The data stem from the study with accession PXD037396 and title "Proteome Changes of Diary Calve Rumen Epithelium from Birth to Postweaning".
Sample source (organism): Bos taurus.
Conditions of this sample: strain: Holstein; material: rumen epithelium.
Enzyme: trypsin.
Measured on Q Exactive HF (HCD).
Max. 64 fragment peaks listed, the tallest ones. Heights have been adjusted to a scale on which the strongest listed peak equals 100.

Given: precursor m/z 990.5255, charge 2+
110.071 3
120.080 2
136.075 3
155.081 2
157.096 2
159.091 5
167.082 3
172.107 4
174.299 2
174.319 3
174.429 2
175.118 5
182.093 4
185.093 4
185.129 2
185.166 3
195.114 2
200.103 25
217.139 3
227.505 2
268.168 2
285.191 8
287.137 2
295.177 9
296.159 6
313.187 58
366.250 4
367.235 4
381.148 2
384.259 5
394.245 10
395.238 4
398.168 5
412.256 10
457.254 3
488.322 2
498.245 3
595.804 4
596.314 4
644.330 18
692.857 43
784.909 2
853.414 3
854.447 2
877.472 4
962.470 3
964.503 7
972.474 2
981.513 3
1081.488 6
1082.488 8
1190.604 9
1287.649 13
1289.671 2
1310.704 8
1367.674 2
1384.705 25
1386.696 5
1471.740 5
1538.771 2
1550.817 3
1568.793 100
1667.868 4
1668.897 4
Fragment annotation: 175.118 [y1], 488.322 [y4], 877.472 [y7], 964.503 [y8], 1190.604 [y10], 595.804 [y10^2], 1287.649 [y11], 644.330 [y11^2], 1384.705 [y12], 692.857 [y12^2], 1471.740 [y13], 1568.793 [y14], 784.909 [y14^2], 1667.868 [y15], 200.103 [b2], 313.187 [b3], 412.256 [b4], 1367.674 [y12-17], 182.093 [b2-18], 295.177 [b3-18], 296.159 [b3-17], 394.245 [b4-18], 172.107 [a2], 285.191 [a3], 384.259 [a4], 981.513 [p-18^2], 157.096 [int. PS-28], 167.082 [int. PS-18], 185.093 [int. PS], 185.129 [int. AL], 195.114 [int. PP], 136.075 [imm. Y]
Leading candidate: QALVPSPPPESPYELSLR - 99%
PTMs: none; Molecular formula: C90H142N22O28; Calculated monoisotopic mass: 1979.0364 Da; Precursor mass error: +0.0 ppm; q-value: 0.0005; Precursor neutral mass: 1979.036 Da